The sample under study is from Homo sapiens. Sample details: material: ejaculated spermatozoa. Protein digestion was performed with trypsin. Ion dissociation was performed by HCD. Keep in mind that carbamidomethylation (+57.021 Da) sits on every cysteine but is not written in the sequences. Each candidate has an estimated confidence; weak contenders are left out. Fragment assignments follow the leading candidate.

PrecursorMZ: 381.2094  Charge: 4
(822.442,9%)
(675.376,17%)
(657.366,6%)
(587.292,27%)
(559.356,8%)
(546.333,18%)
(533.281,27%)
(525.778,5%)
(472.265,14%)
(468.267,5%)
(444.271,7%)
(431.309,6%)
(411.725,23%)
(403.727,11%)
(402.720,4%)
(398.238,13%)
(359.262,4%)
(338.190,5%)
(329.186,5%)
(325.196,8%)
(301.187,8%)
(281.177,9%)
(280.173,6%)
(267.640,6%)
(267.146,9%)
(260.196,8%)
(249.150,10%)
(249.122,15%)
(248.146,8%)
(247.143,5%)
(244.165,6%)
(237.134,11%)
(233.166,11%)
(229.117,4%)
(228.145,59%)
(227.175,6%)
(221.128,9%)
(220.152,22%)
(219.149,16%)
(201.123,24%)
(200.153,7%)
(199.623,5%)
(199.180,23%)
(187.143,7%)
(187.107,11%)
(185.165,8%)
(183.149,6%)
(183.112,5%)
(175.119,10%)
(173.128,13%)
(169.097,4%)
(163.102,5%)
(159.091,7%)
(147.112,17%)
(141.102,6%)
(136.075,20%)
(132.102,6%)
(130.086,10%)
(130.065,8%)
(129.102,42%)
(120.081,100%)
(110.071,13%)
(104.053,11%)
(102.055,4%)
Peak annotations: y1 +K (147.112), y3 +RK (431.309), y4 +N[Deamidated] (546.333), y5 +E (675.376), y5^2+ (338.190), y6 +F (822.442), y6^2+ (411.725), y7^2+ +L (468.267), y8^2+ +D (525.778), b2 +RA (228.145), b3 +P (325.196), b3^2+ (163.102), b4 +F (472.265), b5 +D (587.292), y1-H2O (129.102), y1-NH3 (130.086), y5-H2O (657.366), y5-H2O^2+ (329.186), y6-H2O^2+ (402.720), a2 (200.153), a4 (444.271), internal AP-CO (141.102), internal AP (169.097), internal DL-CO (201.123), internal DL (229.117), immonium E (102.055), immonium F (120.081)
Peptide candidates:
  RAPFDLFEN[Deamidated]RKK, probability 0.99
Theoretical neutral mass: 1520.8100 Da; Share of listed intensity explained: 54%; Protein: Heat shock protein HSP 90-alpha (HSP90AA1, P07900); Protein's organism: Homo sapiens